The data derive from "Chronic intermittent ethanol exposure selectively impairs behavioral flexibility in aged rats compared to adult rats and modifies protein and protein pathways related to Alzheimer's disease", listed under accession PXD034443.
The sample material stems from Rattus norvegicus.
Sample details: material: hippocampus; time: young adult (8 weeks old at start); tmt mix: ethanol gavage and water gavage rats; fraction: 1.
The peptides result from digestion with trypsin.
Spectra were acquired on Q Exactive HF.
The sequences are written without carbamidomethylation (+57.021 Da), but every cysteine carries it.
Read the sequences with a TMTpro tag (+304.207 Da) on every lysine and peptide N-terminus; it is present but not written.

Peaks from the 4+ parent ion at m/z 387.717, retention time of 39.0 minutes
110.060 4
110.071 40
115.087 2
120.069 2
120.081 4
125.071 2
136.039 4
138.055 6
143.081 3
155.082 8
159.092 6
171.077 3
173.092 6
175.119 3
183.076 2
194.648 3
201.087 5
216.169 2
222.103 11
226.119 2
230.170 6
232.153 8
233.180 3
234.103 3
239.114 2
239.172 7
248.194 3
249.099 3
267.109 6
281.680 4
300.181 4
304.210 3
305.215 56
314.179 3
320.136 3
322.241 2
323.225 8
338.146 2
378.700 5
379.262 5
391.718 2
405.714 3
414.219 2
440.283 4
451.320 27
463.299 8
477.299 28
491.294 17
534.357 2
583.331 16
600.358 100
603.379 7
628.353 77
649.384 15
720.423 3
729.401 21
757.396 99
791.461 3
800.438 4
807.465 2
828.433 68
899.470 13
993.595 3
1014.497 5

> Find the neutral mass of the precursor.
Result 1546.839 Da; calc: (m/z − 1.00728) × 4.

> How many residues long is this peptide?
It has 8 residues.

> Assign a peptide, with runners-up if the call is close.
  WHEAADT[Dehydrated]K [85%]
  something else [15%]

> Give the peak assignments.
a2 600.36; b3 757.40; b2 628.35; b4 828.43; intact tag 305.22; H immonium 110.07; y1 451.32; a3 729.40; b1 491.29; y3 649.38; b5 899.47; a1 463.30; int EA-CO 173.09; W immonium 159.09; int HE 267.11; b6 1014.50; int EA 201.09; a4 800.44; int HEA-H2O 320.14; b4-H2O++ 405.71; y4 720.42; y5 791.46; int AA 143.08; int HE-H2O 249.10; int HEA 338.15; int HE-CO 239.11; y2 534.36; int EA-H2O 183.08; int AA-CO 115.09